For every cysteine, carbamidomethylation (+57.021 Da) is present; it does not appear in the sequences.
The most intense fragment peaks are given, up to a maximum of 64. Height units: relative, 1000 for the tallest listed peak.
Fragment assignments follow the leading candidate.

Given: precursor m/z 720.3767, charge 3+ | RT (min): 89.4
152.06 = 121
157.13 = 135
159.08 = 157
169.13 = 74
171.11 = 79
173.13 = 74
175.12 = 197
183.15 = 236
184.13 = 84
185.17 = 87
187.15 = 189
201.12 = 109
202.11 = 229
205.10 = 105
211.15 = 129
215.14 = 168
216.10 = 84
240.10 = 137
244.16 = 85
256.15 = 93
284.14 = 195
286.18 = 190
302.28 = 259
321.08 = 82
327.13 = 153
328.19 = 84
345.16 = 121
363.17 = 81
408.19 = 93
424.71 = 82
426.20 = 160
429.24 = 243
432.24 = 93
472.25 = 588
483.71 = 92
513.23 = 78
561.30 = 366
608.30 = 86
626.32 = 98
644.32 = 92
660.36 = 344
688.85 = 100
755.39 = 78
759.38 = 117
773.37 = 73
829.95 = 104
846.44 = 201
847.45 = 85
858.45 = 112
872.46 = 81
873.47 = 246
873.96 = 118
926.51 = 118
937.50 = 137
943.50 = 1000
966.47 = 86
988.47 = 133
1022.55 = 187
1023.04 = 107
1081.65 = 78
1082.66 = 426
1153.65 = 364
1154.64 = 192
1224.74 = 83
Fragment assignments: y6 = 561.30; y7 +V = 660.36; y8 +W = 846.44; y9 +P = 943.50; y9^2 = 472.25; y11 +PL = 1153.65; y17^2 = 858.45; b6 = 644.32; b2-18 = 240.10; b3-18 = 327.13; b4-18 = 426.20; b5-18 = 513.23; b6-18 = 626.32; b7-18 = 773.37; b10-18 = 988.47; GGT internal = 216.10
First choice: EQSVSIFGGTPLPWVSGAAQK
P(correct): 90%
Other contenders: none in contention
PTMs: none | Theoretical neutral mass: 2158.1059 Da | Mass error: +1.1 ppm | Organism: Ectocarpus siliculosus | Order taken from the database: E1-V4, S5-I6, F7-T10, P11-L12, S16-K21

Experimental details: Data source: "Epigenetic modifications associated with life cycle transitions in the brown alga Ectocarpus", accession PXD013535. The origin of the sample is Ectocarpus siliculosus. Sample details: strain: Ec32; material: histones from isolated nuclei; extract: acid-extracted histones, SDS-PAGE gel band, protease digest. Protease: trypsin. Mass spectrometer: Q Exactive HF-X. Fragmentation method: HCD.